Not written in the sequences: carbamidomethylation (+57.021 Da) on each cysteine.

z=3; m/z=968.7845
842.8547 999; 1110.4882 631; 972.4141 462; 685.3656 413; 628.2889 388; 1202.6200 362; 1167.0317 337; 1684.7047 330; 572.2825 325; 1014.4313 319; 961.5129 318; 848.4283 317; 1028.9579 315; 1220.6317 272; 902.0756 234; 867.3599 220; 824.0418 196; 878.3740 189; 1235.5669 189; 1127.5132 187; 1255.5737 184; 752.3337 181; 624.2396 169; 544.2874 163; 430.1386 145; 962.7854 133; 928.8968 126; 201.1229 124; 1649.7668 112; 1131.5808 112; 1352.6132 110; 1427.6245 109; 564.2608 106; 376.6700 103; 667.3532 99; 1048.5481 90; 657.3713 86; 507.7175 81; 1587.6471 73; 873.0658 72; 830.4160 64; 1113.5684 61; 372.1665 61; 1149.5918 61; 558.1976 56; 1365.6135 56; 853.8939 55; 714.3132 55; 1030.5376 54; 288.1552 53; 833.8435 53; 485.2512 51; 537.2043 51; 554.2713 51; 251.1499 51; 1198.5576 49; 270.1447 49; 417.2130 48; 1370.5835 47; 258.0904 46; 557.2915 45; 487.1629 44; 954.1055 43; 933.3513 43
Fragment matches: [(201.1229, "b2"), (251.1499, "internal HL"), (258.0904, "internal PC"), (270.1447, "b3-18"), (288.1552, "b3"), (372.1665, "internal SFH"), (376.6700, "y6^2"), (417.2130, "b4-18"), (430.1386, "internal PCGD"), (485.2512, "internal SFHL"), (487.1629, "internal PCGDG"), (507.7175, "y8^2"), (537.2043, "y4"), (544.2874, "a5"), (554.2713, "b5-18"), (558.1976, "internal PCGDGA"), (564.2608, "y9^2"), (572.2825, "b5"), (624.2396, "y5"), (628.2889, "y11^2"), (657.3713, "a6"), (667.3532, "b6-18"), (685.3656, "b6"), (714.3132, "y13^2"), (752.3337, "y6"), (830.4160, "b7-18"), (833.8435, "y15-18^2"), (842.8547, "y15^2"), (848.4283, "b7"), (853.8939, "b16^2"), (867.3599, "y7"), (873.0658, "y23^3"), (878.3740, "y16^2"), (902.0756, "y24^3"), (928.8968, "y17^2"), (961.5129, "b8"), (962.7854, "parent-18^3"), (972.4141, "y18^2"), (1014.4313, "y8"), (1028.9579, "y19^2"), (1030.5376, "b9-18"), (1048.5481, "b9"), (1110.4882, "y20^2"), (1127.5132, "y9"), (1131.5808, "b10-18"), (1149.5918, "b10"), (1167.0317, "y21^2"), (1198.5576, "y10"), (1202.6200, "b11-18"), (1220.6317, "b11"), (1235.5669, "y22^2"), (1255.5737, "y11"), (1352.6132, "y24^2"), (1365.6135, "b25^2"), (1427.6245, "y13"), (1587.6471, "y14"), (1649.7668, "b15"), (1684.7047, "y15")]
Candidate sequences: {"TVSFHLYISTAPCGDGALFDKSCSDR": "almost certain"}
PTMs: only the fixed ones
Calculated mass: 2903.3218 Da
Bonds covered: 21 of 25
Source protein: Double-stranded RNA-specific adenosine deaminase (ADAR, P55265)
Taxon: Homo sapiens

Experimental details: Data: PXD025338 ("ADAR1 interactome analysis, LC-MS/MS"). The biological source of the sample is Homo sapiens. Digestion: trypsin. The instrument in this experiment was Q Exactive; ions were fragmented by HCD.